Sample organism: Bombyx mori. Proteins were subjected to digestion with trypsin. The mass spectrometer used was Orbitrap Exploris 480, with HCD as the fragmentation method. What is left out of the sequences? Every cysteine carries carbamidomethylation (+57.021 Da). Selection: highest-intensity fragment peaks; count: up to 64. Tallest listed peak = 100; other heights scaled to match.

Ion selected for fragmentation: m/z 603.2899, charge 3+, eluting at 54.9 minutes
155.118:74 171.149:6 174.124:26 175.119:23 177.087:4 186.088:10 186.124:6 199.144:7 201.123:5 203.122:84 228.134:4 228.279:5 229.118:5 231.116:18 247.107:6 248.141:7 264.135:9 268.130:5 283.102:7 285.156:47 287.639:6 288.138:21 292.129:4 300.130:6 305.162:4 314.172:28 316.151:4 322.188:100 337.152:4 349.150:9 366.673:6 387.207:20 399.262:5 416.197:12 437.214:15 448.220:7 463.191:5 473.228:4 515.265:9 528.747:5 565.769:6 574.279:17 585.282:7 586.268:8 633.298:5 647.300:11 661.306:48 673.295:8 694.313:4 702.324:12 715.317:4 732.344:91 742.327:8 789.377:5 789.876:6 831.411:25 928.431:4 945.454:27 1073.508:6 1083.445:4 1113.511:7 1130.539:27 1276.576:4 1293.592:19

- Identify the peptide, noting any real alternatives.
  VMK[Formyl]QYGQNVASHDFR
Est. probability: 0.90

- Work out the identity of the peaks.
  175.119 -> y1; 186.088 -> int. GQ; 203.122 -> a2; 231.116 -> b2; 264.135 -> int. QY-CO; 285.156 -> int. K[Formyl]Q; 287.639 -> y4^2; 288.138 -> int. MK[Formyl]; 292.129 -> int. QY; 300.130 -> int. GQN; 305.162 -> y2-NH3; 322.188 -> y2; 349.150 -> int. QYG; 366.673 -> y6^2; 387.207 -> b3; 416.197 -> int. MK[Formyl]Q; 437.214 -> y3; 448.220 -> int. K[Formyl]QY; 463.191 -> int. YGQN; 473.228 -> y8^2; 515.265 -> b4; 528.747 -> y9-NH3^2; 565.769 -> y10^2; 574.279 -> y4; 647.300 -> y11^2; 661.306 -> y5; 702.324 -> y12-H2O^2; 715.317 -> y6-NH3; 732.344 -> y6; 789.377 -> y13^2; 789.876 -> y13^2+i; 831.411 -> y7; 928.431 -> y8-NH3; 945.454 -> y8; 1073.508 -> y9; 1113.511 -> y10-NH3; 1130.539 -> y10; 1276.576 -> y11-NH3; 1293.592 -> y11